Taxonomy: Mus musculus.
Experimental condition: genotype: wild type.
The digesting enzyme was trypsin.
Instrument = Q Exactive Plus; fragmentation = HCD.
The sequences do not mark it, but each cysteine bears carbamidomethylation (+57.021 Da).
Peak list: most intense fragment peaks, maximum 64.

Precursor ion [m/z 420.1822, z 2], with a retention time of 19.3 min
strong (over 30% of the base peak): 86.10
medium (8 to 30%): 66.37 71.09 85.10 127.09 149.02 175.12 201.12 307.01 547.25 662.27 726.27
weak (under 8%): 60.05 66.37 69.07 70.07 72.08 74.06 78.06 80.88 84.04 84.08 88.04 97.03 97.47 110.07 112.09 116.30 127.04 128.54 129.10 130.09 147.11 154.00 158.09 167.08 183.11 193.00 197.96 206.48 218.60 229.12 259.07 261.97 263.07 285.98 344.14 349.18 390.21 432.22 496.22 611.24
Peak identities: 175.12: y1 +R; 349.18: y3 +SS; 496.22: y4 +M(+15.99); 611.24: y5 +D; 726.27: y6 +D; 229.12: b2 +ID; 344.14: b3 +D; 158.09: y1-NH3; 432.22: y4-CH4SO; 547.25: y5-CH4SO; 662.27: y6-CH4SO; 201.12: a2; 60.05: imm(S); 86.10: imm(L/I); 88.04: imm(D); 112.09: imm(R-NH3)
ID: IDDM(+15.99)SSR (confidence 0.99)
Modifications: oxidation on M4
Elemental formula: C31H54N10O15S
Monoisotopic mass: 838.3491 Da
Bond coverage: 5 of 6
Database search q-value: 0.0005
Protein's organism: Mus musculus
Observed mass: 838.350 Da